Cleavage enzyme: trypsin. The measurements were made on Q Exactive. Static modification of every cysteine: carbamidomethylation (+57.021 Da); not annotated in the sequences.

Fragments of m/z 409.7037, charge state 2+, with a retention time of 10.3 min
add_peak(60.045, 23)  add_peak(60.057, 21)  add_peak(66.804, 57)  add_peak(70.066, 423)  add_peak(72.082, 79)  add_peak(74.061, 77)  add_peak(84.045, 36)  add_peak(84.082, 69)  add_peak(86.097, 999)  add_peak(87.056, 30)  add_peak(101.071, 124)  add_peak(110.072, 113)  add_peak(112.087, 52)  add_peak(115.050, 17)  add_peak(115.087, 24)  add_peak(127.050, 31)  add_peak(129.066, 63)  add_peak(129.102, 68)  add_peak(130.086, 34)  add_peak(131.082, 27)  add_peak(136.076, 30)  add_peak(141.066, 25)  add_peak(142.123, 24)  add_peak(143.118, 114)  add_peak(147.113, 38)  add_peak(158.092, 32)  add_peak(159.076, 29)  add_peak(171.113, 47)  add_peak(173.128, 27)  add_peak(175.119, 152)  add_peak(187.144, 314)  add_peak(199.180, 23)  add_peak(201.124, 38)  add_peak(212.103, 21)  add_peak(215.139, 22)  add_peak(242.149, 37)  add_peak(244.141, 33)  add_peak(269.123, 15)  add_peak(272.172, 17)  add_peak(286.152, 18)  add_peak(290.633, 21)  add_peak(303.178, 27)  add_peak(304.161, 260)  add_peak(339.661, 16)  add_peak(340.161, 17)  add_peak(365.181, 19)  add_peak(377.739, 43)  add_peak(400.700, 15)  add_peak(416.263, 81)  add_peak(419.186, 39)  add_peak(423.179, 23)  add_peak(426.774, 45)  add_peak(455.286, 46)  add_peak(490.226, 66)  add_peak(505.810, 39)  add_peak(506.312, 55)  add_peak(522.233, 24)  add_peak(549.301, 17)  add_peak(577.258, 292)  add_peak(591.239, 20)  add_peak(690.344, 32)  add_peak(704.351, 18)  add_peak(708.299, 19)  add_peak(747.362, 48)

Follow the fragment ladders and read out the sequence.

Precursor: m/z 409.7037; charge: 2+; neutral mass: 817.393 Da.

y series, C-terminal residue first, counted from water plus a proton (19.018):
y1 175.119: +156.101 = R
y2 304.161: +129.042 = E
y3 419.186: +115.025 = D
y4 490.226: +71.040 = A
y5 577.258: +87.032 = S
y6 690.344: +113.086 = L/I
y7 747.362: +57.018 = G
From the final y ion to the whole peptide (MH+): 71.04 = A

The b ions, taken from the N-terminus, build up from a proton (1.007):
b(n) 129.066: +128.059 = perhaps Q, or A + G (order unknown)
b(n) 242.149: +113.083 = L/I

Matched to AGLSADER, 817.393 Da calc. Note that the steps do not separate L from I.

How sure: 99%
Peak annotations: 60.045 imm S, 84.045 imm E-18, 86.097 imm L/I, 101.071 a2, 112.087 imm R-17, 129.066 b2, 131.082 internal SA-28, 141.066 internal SA-18, 143.118 internal GL-28, 158.092 y1-17, 159.076 internal SA, 171.113 internal GL, 173.128 internal LS-28, 175.119 y1, 201.124 internal LS, 242.149 b3, 286.152 y2-18, 304.161 y2, 365.181 y7-18(2+), 400.700 p-18(2+), 419.186 y3, 490.226 y4, 577.258 y5, 690.344 y6, 747.362 y7